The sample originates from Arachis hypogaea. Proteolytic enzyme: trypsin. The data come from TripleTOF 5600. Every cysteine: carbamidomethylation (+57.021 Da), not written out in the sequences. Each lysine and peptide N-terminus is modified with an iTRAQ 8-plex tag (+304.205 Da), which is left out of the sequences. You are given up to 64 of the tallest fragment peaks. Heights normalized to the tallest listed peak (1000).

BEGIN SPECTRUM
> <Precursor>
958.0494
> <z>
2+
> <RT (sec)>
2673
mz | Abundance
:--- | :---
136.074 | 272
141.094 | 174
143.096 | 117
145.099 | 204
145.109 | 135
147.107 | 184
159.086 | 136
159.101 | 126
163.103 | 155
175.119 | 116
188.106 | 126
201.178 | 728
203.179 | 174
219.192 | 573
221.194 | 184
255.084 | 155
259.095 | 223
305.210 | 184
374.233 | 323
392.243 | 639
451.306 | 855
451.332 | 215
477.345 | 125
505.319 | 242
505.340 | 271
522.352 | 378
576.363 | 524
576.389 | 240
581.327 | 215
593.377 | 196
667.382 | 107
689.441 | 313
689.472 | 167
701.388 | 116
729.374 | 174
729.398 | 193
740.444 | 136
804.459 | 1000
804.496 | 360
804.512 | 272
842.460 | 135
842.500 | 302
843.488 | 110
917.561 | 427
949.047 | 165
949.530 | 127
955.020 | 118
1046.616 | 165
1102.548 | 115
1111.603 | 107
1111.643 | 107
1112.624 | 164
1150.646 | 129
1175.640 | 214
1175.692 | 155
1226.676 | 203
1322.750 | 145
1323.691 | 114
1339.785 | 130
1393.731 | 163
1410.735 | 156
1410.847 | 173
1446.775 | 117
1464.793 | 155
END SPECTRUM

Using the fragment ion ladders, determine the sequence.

The precursor at m/z 958.0494, charge 2+, has a neutral mass of 1914.084 Da.

The y series is read from the C-terminus and starts from water plus a proton (19.018):
y2 522.352: +503.334 = perhaps A + K(+304.21) (order unknown)
y? 1111.643: +589.291 = an unread stretch
y? 1226.676: +115.033 = D
From: last y ion; to: whole peptide (MH+); difference: 688.42 = an unread stretch

b series, read from the N-terminus, starting from a proton (1.007):
b1 392.243: +391.236 = S with the terminal +304.21
b2 505.319: +113.076 = L/I
b3 576.363: +71.044 = A
b4 689.441: +113.078 = L/I
b6 917.561: +228.120 = perhaps D + L/I, or E + V (order unknown)
b7 1046.616: +129.055 = E
b8 1175.640: +129.024 = E
b10 1393.731: +218.091 = perhaps A + F, or A + M(+15.99), or M + S (order unknown)
Spacing between the final b ion and MH+ minus water: 503.35 = perhaps A + K(+304.21) (order unknown)

b 917.561 plus y 1111.643 differs from the neutral mass plus two protons by 113.11 = L/I

Together the steps give SLALDLEE[gap 218.091][gap 503.334], with each open stretch written as its mass. Each L may be isoleucine.

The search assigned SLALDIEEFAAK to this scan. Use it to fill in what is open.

218.091 = FA (calculated 218.106)
503.334 = AK[iTRAQ8plex] (calculated 503.337)
Peptide mass: 1914.092 Da (calculated).

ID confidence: firm
Marked peaks:
mz,ion
305.210,whole tag
392.243,b1
505.319,b2
522.352,y2
576.363,b3
689.441,b4
917.561,b6
949.047,parent-H2O^2
949.530,parent-NH3^2
1046.616,b7
1111.643,y7
1175.640,b8
1226.676,y8
1393.731,b10
1446.775,b11-H2O
1464.793,b11